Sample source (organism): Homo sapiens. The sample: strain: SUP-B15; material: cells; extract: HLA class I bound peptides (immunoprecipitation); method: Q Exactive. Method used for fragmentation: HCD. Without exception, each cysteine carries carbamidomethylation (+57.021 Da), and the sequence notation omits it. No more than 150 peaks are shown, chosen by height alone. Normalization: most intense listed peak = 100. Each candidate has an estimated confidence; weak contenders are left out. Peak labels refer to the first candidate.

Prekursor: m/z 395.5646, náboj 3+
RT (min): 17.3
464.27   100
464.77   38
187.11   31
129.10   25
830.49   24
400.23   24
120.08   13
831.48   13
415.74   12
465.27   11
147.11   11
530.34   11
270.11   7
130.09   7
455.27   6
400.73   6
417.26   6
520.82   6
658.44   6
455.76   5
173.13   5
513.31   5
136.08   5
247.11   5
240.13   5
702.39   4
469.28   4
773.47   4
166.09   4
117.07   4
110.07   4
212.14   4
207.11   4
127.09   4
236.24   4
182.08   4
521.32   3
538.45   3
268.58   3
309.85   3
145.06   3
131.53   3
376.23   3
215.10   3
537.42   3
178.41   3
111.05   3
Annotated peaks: 117.07 = a1 | 129.10 = y1-H2O | 130.09 = y1-NH3 | 145.06 = b1 | 147.11 = y1 | 240.13 = b2-H2O | 270.11 = int(PGD) | 415.74 = y7++ | 455.27 = y8-H2O++ | 455.76 = y8-NH3++ | 464.27 = y8++ | 464.77 = y8++ isotope | 465.27 = y8++ 2nd isotope | 513.31 = y4-NH3 | 520.82 = y9++ | 521.32 = y9++ isotope | 530.34 = y4 | 658.44 = y5 | 773.47 = y6 | 830.49 = y7
Peptide candidates: {"(+43.01)-TLPGDKNRLK": 0.99}
Modified residues: carbamylation on the N-terminus | Chemical formula: C50H89N17O16 | Mass error: +3.9 ppm | Share of listed intensity explained: 63% | Source protein: Zinc finger C3H1 domain-containing protein (ZFC3H1, O60293) | Position in protein: 309-318 | Organism: Homo sapiens